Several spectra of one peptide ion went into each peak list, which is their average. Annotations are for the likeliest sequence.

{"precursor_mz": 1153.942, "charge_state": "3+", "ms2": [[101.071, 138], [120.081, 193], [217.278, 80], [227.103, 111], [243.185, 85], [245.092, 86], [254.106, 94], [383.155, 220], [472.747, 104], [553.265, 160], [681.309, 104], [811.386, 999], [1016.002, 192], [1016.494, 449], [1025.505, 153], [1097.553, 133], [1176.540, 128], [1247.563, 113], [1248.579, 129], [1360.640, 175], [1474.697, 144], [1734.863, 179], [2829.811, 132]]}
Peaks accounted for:
383.155	b4
553.265	b6
681.309	b8
1176.540	b13
1247.563	b14
1360.640	b15
1474.697	b16
811.386	b17^2+
1734.863	b18
1097.553	y10-NH3
1016.002	b21-H2O^2+
1016.494	b21-NH3^2+
227.103	internal-PE
101.071	immonium Q
120.081	immonium F
1248.579	b14 M+1
Candidate: Q(pyro)EAALGAGAAHSEALNFIVNTILAQKPELSAQLT - 0.90
Modifications: cyclisation to pyroglutamate on Q1 | Molecular formula: C153H247N41O50 | Share of listed intensity explained: 83% | Cleavages seen: 9 of 33 | Protein match: Acetate kinase (ackA, P0A6A3) | Position in protein: 53-86

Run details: Sample origin: Escherichia coli. The fragmentation method was HCD.